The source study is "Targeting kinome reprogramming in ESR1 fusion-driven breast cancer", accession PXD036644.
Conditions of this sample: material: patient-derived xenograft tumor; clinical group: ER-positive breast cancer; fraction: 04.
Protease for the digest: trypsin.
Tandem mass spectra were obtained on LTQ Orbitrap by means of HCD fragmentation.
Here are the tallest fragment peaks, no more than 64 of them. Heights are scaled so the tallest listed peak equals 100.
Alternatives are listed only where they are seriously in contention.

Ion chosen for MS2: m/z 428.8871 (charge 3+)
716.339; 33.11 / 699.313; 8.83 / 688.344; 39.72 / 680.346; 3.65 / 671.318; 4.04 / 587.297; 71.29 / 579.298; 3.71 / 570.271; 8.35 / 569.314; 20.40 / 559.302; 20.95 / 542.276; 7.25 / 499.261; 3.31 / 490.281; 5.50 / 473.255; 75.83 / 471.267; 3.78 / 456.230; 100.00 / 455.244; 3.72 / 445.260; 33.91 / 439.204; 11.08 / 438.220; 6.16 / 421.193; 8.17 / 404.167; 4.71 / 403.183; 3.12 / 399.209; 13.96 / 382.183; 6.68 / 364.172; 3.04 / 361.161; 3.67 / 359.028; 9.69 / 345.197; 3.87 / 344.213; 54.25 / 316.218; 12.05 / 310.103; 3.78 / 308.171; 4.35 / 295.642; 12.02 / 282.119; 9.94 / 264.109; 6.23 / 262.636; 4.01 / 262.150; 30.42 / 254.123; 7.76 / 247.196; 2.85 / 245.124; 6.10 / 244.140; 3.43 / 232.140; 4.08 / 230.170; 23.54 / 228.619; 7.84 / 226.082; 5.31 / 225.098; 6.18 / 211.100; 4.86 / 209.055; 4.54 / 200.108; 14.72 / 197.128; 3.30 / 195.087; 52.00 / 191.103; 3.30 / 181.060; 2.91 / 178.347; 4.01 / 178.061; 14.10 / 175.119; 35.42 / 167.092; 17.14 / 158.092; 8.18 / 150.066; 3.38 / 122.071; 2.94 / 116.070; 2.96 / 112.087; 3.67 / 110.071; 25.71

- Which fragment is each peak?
  y1 +R (175.119) | y2 +S (262.150) | y3 +H (399.209) | y3^2 (200.108) | y4 +G (456.230) | y4^2 (228.619) | y5 +I (569.314) | b1 +[+229.1629]-N (344.213) | b2 +E (473.255) | b3 +N (587.297) | b4 +E (716.339) | y1-17 (158.092) | y2-18 (244.140) | y2-17 (245.124) | y3-17 (382.183) | y3-18^2 (191.103) | y4-18 (438.220) | y4-17 (439.204) | y6-18 (680.346) | b2-18 (455.244) | b3-17 (570.271) | b4-17 (699.313) | a1 (316.218) | a2 (445.260) | a3 (559.302) | a4 (688.344) | int. GH-28 (167.092) | int. GH (195.087) | int. HS (225.098) | int. GHS-18 (264.109) | int. GHS (282.119) | int. IGH (308.171) | imm(H) (110.071) | imm(R-17) (112.087) | tag ion (230.170)

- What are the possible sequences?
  {"[+229.1629]-NENEIGHSR": "almost certain"}

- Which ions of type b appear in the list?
  b1, b2, b3 and b4.

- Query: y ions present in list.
  y1, y2, y3, y4 and y5.

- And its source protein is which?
  Sideroflexin-2 (SFXN2, Q96NB2, Homo sapiens), residues 210 to 218.